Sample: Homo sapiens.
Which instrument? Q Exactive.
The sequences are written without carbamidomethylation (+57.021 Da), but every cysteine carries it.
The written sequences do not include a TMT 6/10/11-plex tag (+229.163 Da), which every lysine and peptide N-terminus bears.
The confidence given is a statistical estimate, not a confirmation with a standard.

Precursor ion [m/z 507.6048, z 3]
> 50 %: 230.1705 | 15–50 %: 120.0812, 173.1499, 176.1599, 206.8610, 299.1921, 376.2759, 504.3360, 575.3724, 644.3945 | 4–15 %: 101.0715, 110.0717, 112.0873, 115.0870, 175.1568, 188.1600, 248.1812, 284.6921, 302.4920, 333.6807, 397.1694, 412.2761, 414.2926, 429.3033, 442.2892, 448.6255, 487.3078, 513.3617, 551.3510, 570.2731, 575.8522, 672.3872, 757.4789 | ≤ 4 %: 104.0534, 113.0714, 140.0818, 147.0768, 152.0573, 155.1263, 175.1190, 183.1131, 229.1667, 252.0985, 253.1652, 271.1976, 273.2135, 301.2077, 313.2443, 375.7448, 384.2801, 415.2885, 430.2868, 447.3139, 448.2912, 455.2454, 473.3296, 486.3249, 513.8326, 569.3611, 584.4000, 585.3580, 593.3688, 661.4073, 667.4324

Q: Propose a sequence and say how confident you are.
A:
  S[Phospho]LRLS[Phospho]AQK	99%

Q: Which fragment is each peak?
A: 101.0715: imm Q, 112.0873: imm R-NH3, 230.1705: cleaved tag, 284.6921: b_3-H3PO4++, 333.6807: b_3++, 376.2759: y_1, 397.1694: b_1, 412.2761: b_2-H3PO4, 486.3249: y_2-H2O, 487.3078: y_2-NH3, 504.3360: y_2, 513.8326: y_7-H3PO4++, 575.3724: y_3, 644.3945: y_4-H3PO4, 757.4789: y_5-H3PO4

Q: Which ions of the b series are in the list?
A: b1 and b3.

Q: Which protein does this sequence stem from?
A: Targeting protein for Xklp2 (TPX2, Q9ULW0), residues 121 to 128.